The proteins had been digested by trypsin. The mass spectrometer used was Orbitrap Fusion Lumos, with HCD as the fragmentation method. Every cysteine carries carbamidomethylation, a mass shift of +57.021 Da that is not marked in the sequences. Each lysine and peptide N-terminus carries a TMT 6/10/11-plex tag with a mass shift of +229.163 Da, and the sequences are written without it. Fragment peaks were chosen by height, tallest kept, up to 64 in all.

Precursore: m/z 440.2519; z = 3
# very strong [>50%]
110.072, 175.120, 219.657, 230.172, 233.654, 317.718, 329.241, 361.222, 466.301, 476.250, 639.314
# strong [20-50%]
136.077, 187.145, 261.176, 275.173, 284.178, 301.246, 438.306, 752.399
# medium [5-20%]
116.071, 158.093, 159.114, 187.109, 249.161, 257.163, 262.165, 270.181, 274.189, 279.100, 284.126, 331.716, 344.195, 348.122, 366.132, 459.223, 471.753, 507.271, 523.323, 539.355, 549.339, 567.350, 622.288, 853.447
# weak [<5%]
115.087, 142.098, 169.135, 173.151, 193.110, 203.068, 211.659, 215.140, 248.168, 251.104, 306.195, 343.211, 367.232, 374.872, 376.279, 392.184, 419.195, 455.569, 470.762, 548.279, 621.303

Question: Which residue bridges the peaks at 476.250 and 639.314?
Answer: The separation is 163.064, consistent with tyrosine (Y) at residue mass 163.063.

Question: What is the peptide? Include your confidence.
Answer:
  VHTLYDSVR (99%)

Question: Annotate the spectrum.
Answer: {"175.120": "y1", "274.189": "y2", "361.222": "y3", "476.250": "y4", "639.314": "y5", "752.399": "y6", "853.447": "y7", "329.241": "b1", "466.301": "b2", "233.654": "b2^2+", "567.350": "b3", "284.178": "b3^2+", "158.093": "y1-NH3", "257.163": "y2-NH3", "343.211": "y3-H2O", "344.195": "y3-NH3", "459.223": "y4-NH3", "621.303": "y5-H2O", "622.288": "y5-NH3", "549.339": "b3-H2O", "275.173": "b3-H2O^2+", "331.716": "b4-H2O^2+", "470.762": "b6-H2O^2+", "301.246": "a1", "438.306": "a2", "539.355": "a3", "159.114": "int SV-CO", "187.109": "int SV", "187.145": "int TL-CO", "203.068": "int DS", "215.140": "int TL", "251.104": "int YD-CO", "279.100": "int YD", "348.122": "int YDS-H2O", "366.132": "int YDS", "392.184": "int LYD", "110.072": "immonium H", "136.077": "immonium Y", "230.172": "whole tag"}

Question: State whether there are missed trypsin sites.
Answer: The peptide contains none.

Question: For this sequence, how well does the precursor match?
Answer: Referenced to the computed m/z of 440.2487, the error is +7.2 ppm.